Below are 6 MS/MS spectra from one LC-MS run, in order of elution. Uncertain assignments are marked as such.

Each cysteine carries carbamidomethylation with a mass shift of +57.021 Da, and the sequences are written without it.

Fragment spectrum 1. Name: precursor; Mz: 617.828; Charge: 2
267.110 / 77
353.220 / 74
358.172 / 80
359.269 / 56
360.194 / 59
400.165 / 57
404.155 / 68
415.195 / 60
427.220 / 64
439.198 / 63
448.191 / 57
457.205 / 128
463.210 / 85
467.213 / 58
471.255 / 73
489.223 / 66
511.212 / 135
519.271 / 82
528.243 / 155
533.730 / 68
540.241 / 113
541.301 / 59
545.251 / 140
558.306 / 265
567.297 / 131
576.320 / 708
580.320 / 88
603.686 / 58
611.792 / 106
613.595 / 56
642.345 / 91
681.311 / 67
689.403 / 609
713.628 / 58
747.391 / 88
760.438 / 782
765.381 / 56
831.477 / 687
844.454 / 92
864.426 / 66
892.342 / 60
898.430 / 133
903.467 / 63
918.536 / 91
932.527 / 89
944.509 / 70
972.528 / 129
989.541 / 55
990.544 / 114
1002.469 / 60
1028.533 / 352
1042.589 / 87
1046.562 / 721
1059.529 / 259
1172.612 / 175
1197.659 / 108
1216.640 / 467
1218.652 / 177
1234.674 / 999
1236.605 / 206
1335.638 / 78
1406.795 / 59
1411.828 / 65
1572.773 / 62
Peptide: TSKNDVCAVLK
How sure: 90%
Modifications: only the fixed ones
Matched intensity: 18%
Explained peaks: 359.269 = y3; 689.403 = y6; 1046.562 = y9; 567.297 = y10^2; 558.306 = y10-18^2; 528.243 = b5-18

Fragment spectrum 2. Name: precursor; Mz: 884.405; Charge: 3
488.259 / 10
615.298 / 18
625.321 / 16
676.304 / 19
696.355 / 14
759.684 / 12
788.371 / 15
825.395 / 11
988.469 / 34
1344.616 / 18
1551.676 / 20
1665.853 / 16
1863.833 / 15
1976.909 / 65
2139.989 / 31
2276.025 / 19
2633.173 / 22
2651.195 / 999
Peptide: TCLHYLGEFGEDQIYEAHQQGR
How sure: 90%
Modifications: only the fixed ones
Matched intensity: 93%
Explained peaks: 488.259 = y4; 625.321 = y5; 696.355 = y6; 825.395 = y7; 988.469 = y8; 615.298 = y10^2; 1344.616 = y11; 1863.833 = y16; 1976.909 = y17; 2139.989 = y18; 759.684 = y19^3; 788.371 = b6; 2651.195 = precursor

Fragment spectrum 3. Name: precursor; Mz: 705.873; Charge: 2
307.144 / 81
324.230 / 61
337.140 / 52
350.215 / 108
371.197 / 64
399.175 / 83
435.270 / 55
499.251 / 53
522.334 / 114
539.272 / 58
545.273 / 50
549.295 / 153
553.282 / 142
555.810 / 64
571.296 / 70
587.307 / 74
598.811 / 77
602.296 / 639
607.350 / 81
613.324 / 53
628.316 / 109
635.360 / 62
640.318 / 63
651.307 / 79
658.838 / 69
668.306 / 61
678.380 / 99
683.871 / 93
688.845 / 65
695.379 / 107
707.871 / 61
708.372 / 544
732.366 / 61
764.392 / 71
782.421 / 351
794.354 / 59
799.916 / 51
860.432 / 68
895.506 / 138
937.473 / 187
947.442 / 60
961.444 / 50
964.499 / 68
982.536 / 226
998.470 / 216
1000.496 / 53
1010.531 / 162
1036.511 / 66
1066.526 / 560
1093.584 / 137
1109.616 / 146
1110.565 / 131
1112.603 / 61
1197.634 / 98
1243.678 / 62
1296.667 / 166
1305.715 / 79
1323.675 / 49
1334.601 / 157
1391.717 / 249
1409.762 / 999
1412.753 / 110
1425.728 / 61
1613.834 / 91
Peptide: VNSQSLSPYLFR
How sure: 90%
Modifications: none
Matched intensity: 14%
Explained peaks: 435.270 = y3; 695.379 = y5; 782.421 = y6; 895.506 = y7; 982.536 = y8; 555.810 = y9^2; 1197.634 = y10; 1093.584 = y9-17

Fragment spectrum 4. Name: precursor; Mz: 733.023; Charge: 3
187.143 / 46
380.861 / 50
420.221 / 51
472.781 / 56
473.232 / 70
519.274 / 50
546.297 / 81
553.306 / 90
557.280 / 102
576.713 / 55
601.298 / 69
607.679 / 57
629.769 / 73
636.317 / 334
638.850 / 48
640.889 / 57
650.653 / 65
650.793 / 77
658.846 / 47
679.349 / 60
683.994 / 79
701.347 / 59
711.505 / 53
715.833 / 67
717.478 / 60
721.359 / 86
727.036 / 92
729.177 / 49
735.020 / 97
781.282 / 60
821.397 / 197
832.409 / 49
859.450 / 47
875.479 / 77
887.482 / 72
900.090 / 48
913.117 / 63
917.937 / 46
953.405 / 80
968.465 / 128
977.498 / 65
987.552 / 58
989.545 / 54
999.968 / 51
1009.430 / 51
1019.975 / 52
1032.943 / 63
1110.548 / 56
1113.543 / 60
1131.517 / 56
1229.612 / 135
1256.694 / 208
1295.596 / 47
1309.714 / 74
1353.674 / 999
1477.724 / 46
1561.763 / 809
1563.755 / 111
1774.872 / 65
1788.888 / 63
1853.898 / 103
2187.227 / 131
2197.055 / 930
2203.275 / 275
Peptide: FTCKVPGLYYFTYHASSR
How sure: 90%
Modifications: only the fixed ones
Matched intensity: 37%
Explained peaks: 420.221 = y4; 557.280 = y5; 821.397 = y7; 968.465 = y8; 1131.517 = y9; 1561.763 = y13; 1788.888 = y15; 636.317 = b5; 1229.612 = b10; 1477.724 = b12; 2197.055 = precursor

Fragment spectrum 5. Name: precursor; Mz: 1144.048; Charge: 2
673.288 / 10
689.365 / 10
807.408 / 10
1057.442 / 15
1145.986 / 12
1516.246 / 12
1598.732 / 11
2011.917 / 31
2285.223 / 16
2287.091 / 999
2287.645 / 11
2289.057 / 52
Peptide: KFHYLPFLPSTEDVYDCR
How sure: 60%
Explained peaks: 1057.442 = y8; 1598.732 = y13; 2011.917 = y16; 689.365 = b5; 2287.091 = precursor

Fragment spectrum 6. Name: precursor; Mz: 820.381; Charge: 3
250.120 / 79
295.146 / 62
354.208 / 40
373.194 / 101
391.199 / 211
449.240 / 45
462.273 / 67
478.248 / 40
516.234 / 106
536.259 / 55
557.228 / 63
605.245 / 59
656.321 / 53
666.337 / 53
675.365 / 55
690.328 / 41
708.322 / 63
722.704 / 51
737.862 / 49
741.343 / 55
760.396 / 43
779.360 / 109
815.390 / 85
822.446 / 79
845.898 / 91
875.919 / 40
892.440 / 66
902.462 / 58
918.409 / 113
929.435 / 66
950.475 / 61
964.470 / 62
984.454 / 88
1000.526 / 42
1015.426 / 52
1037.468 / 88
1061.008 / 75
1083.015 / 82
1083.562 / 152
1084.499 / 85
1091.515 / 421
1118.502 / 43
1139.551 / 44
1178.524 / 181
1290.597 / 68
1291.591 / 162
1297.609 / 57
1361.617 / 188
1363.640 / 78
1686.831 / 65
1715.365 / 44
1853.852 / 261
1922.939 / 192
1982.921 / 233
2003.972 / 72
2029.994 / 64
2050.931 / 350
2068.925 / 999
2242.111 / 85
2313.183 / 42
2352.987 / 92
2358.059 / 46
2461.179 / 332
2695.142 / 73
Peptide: NYISQYSEIAIQMMMHM[Oxidation]QPK
How sure: 85%
Modifications: oxidation on M17
Matched intensity: 43%
Explained peaks: 656.321 = y5; 918.409 = y7; 1290.597 = y10; 1361.617 = y11; 737.862 = y12^2; 845.898 = y14^2; 1853.852 = y15; 2068.925 = y17; 1091.515 = y18^2; 391.199 = b3; 2050.931 = y17-18; 1083.015 = y18-17^2; 373.194 = b3-18; 250.120 = a2

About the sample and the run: The origin of the sample is Homo sapiens. Leaflet tissue homogenised in T-PER with protease inhibitors, acetone precipitation, urea, DTT/iodoacetamide, trypsin digestion, C18 ZipTip desalting; nanoUHPLC C18 (Bruker Fifteen column), timsTOF Pro DDA-PASEF, positive mode. Peptides were produced with trypsin as the protease.